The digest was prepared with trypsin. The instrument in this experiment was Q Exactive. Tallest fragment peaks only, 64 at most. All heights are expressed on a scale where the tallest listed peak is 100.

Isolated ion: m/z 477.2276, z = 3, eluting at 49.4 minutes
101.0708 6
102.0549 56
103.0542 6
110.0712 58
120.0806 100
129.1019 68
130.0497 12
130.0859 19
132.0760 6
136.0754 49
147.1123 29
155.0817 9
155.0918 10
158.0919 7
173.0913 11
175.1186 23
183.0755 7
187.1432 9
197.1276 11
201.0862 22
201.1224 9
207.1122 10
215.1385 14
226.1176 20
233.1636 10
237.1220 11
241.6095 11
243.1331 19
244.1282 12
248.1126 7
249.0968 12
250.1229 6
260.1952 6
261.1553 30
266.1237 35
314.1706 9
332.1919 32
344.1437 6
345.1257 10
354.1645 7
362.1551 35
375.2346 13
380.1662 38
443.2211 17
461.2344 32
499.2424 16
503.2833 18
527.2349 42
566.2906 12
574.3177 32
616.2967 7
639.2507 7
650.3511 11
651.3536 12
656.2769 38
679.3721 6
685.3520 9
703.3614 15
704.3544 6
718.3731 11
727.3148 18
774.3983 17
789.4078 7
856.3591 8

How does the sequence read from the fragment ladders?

Precursor at m/z 477.2276 and 3+, hence neutral mass 1428.661 Da.

y fragments, read from the C-terminus, starting with one water and one proton (19.018):
y1 147.1123: +128.0945 = K
y2 261.1553: +114.0430 = N
y3 332.1919: +71.0366 = A
y4 461.2344: +129.0425 = E
y5 574.3177: +113.0833 = L/I
y6 703.3614: +129.0437 = E
y7 774.3983: +71.0369 = A
Gap from the last y ion to MH+: 655.27 = residues left unassigned

b ions read from the N-terminal end; the starting point is a proton (1.007):
b2 266.1237: +265.1164 = a gap consistent with H + Q
b3 380.1662: +114.0425 = N
b4 527.2349: +147.0687 = F
b5 656.2769: +129.0420 = E
b6 727.3148: +71.0379 = A
b7 856.3591: +129.0443 = E

Putting the steps together: <gap 265.1164>NFEAELEANK. This is not a full sequence. I and L are not distinguished.

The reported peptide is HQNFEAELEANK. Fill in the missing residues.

HQ weighs 265.117, for the gap of 265.1164.
Peptide mass: 1428.663 Da (calculated).

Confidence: 99%
Fragment annotation:
y1 147.1123
y2 261.1553
y3 332.1919
y4 461.2344
y5 574.3177
y6 703.3614
y7 774.3983
b2 266.1237
b3 380.1662
b4 527.2349
b5 656.2769
b6 727.3148
b7 856.3591
y1-H2O 129.1019
y1-NH3 130.0859
y2-NH3 244.1282
y4-H2O 443.2211
y6-H2O 685.3520
b2-H2O 248.1126
b2-NH3 249.0968
b3-H2O 362.1551
b5-NH3 639.2507
a4 499.2424
int EA-CO 173.0913
int EA-H2O 183.0755
int EA 201.0862
int EL-CO 215.1385
int EL 243.1331
int AEL 314.1706
immonium Q 101.0708
immonium E 102.0549
immonium H 110.0712
immonium F 120.0806